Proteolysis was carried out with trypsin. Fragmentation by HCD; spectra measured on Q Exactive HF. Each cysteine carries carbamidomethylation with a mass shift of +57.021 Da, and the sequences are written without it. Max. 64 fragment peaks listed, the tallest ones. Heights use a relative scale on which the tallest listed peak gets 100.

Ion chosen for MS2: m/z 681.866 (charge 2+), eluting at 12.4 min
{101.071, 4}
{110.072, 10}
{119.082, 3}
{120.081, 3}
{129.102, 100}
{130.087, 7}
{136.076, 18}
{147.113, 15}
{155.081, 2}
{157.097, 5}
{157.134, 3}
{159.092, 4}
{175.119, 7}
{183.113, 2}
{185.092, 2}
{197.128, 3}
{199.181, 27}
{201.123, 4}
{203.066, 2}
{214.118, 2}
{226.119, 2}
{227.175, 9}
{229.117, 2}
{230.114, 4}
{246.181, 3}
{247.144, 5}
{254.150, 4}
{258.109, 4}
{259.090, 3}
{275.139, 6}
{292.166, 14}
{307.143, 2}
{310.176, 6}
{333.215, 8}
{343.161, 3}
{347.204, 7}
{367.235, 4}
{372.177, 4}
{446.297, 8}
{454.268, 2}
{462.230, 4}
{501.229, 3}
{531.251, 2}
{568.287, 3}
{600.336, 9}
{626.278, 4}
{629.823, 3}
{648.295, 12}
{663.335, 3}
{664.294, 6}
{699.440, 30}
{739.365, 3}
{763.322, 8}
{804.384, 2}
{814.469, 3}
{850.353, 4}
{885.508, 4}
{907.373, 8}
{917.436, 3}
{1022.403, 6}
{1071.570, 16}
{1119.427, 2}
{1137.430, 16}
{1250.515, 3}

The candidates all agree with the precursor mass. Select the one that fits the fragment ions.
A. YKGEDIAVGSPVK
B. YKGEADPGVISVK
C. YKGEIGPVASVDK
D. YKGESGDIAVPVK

Option B.

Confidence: 0.99
Assignments:
y1+ 147.113
y2+ 246.181
y3+ 333.215
y4+ 446.297
y7+ 699.440
y8+ 814.469
y9+ 885.508
y11+ 1071.570
y12++ 600.336
b2+ 292.166
b6+ 664.294
b9+ 917.436
y1-H2O+ 129.102
y1-NH3+ 130.087
b2-NH3+ 275.139
b5-H2O+ 531.251
int(PGV) 254.150
int(GEA) 258.109
int(PGVI) 367.235
int(PGVIS) 454.268
imm Y 136.076